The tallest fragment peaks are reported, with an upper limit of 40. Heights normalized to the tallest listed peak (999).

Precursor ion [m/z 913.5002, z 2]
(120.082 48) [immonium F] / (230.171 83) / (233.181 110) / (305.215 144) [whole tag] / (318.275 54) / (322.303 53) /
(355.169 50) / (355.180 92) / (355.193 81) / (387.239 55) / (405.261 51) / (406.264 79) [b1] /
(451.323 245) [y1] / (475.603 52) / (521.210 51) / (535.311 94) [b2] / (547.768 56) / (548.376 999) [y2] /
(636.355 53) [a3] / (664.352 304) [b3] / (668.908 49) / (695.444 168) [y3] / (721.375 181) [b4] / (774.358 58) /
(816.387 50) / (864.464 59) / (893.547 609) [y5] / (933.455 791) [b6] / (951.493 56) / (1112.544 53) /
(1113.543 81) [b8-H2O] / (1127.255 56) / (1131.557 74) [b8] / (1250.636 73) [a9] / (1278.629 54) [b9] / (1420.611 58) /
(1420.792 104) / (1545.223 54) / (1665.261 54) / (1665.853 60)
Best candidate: [+304.2071]-TEEGPDPTFPK[+304.2071] (confidence 99%)
Chemical formula: C70[13C]14H130N14[15N]4O26
Theoretical neutral mass: 1824.9755 Da
Bond coverage: 8 of 10
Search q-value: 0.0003
Protein: Collagen, type VI, alpha 2 (Col6a2, D3Z7D5)
Location: 851-861
Species: Mus musculus
Order taken from the database: P5-D6, P7-T8

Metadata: Organism of origin: Mus musculus. The study examines how protein solubility (the insoluble proteome) changes in mouse white adipose tissue with aging. Soluble and insoluble tissue fractions were labeled with 18-plex TMT, pooled into one mix, and analyzed as a series of basic pH reverse phase fractions. Conditions of this sample: run type: fraction series; material: white adipose tissue; fraction: basic pH reverse phase fraction 19. The protease used was trypsin. How were the spectra acquired? On Q Exactive HF, using HCD.